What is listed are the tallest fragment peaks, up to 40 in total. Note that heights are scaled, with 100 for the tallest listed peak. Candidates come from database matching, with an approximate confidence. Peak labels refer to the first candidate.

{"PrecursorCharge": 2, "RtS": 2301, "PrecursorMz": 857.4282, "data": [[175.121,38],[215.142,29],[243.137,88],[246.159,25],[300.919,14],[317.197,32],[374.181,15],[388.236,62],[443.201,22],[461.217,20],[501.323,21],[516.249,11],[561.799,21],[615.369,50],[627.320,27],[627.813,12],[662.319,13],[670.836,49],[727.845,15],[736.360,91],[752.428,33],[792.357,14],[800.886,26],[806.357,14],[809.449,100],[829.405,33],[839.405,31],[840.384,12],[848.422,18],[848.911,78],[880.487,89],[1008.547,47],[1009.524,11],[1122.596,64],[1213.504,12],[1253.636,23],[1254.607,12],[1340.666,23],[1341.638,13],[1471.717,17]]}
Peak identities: 175.121 is y1; 215.142 is a2; 243.137 is b2; 246.159 is y2; 317.197 is y3; 374.181 is b3; 388.236 is y4; 443.201 is b4-18; 461.217 is b4; 501.323 is y5; 561.799 is y11^2; 615.369 is y6; 627.320 is y12^2; 662.319 is y13-17^2; 670.836 is y13^2; 727.845 is y14-17^2; 736.360 is y14^2; 752.428 is y7; 800.886 is y15^2; 809.449 is y8; 848.422 is p-18^2; 848.911 is p-17^2; 880.487 is y9; 1008.547 is y10; 1122.596 is y11; 1253.636 is y12; 1340.666 is y13; 1471.717 is y14
Best match: IEMSMNQAGHNIAAAR 99%
Modified residues: none
Share of listed intensity explained: 86%
Cleavages seen: 15 of 15
Observed mass: 1712.842 Da
Order taken from the database: none

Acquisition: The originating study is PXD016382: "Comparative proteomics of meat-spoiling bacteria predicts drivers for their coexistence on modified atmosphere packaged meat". The sample: material: bacterial cells; medium: meat simulation medium; time: exponential growth phase. The protease here was trypsin. Mass spectrometer Q Exactive HF-X, fragmentation HCD.